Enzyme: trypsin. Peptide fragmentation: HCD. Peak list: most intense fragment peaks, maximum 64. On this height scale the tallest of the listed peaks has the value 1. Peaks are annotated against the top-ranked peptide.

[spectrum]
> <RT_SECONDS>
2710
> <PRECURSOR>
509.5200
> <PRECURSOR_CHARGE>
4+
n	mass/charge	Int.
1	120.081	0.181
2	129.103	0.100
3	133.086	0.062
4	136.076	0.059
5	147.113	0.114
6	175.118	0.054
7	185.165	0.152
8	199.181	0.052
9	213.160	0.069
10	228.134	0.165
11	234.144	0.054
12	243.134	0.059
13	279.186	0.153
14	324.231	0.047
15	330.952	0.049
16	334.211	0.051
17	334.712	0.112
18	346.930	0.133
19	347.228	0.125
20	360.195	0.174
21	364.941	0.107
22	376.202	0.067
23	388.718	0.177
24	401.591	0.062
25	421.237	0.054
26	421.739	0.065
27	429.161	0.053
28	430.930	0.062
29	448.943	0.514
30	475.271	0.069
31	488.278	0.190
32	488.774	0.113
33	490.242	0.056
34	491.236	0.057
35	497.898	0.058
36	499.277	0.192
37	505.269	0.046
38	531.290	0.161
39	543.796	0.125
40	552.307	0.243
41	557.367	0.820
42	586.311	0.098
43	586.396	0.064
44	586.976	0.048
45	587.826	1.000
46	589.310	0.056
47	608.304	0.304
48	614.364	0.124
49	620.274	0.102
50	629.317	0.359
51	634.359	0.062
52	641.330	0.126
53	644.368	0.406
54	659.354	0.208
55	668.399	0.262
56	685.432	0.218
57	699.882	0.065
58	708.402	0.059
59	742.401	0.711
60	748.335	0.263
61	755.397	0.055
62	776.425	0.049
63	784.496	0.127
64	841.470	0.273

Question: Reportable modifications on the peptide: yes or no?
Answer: Yes. Reportable: oxidation on M3.

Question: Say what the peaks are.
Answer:
129.103,y1-H2O
147.113,y1
185.165,a2
213.160,b2
360.195,b3
488.278,y8^2
491.236,b4
543.796,y9-NH3^2
552.307,y9^2
587.826,y10^2
608.304,y15^3
620.274,b5
641.330,y16^3
644.368,y11^2
699.882,y12-NH3^2
708.402,y12^2
748.335,b6

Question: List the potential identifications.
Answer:
1. LVM[Oxidation]MEQIAQSLKDEQKK, probability 90%
2. LVMM[Oxidation]EQIAQSLKDEQKK, probability 10%
The peaks do not settle the modification site.

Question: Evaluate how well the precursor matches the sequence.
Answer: Taking 509.5195 as the calculated m/z, the error equals +1.0 ppm.

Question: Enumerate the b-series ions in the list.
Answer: b2, b3, b4, b5 and b6.

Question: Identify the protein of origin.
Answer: Conserved oligomeric Golgi complex subunit 3 (COG3, Q96JB2), residues 492 to 508.